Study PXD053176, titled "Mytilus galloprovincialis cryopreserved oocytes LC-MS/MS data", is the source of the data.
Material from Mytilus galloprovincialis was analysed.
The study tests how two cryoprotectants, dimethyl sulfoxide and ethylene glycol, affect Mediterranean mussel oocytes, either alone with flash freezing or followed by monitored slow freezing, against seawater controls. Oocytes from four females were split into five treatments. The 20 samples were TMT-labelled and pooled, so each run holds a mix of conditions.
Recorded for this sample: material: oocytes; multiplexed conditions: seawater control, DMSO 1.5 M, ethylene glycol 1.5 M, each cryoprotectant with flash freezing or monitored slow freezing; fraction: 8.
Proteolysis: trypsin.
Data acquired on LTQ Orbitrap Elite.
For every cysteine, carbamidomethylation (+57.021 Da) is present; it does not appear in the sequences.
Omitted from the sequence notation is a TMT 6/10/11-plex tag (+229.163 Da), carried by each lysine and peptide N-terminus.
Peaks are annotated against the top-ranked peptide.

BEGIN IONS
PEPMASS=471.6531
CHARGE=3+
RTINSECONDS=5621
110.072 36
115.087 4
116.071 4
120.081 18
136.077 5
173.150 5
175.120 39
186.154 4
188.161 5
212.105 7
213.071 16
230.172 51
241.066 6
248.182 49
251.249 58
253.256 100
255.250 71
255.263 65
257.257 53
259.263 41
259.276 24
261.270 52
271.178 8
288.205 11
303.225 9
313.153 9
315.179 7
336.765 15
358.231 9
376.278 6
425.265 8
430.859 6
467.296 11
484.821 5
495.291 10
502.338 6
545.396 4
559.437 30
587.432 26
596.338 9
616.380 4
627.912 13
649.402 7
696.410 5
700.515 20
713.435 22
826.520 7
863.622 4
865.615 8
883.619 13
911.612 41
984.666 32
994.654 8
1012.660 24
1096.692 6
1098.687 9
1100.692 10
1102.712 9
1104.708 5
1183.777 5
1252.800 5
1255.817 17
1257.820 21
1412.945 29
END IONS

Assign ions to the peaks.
{"y1": 175.12, "y2": 288.21, "y4": 502.34, "y5": 616.38, "y6": 713.44, "y7": 826.52, "b1": 587.43, "b2": 700.52, "b4": 911.61, "b5": 1012.66, "y2-NH3": 271.18, "y6-NH3": 696.41, "b5-H2O": 994.65, "a1": 559.44, "a4": 883.62, "a5": 984.67, "precursor": 1412.95, "int(PNT)": 313.15, "whole tag": 230.17}

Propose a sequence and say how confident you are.
1. KLPNTILR (prob. 0.99)

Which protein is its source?
Ankyrin repeat domain-containing protein 40 (MGAL_10B088505, A0A8B6DCT4), residues 223 to 230.

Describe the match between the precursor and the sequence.
Theoretical m/z = 471.6500, thus error = +6.6 ppm.

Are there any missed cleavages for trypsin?
1, C-terminal to K1.

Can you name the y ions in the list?
y1, y2, y4, y5, y6 and y7.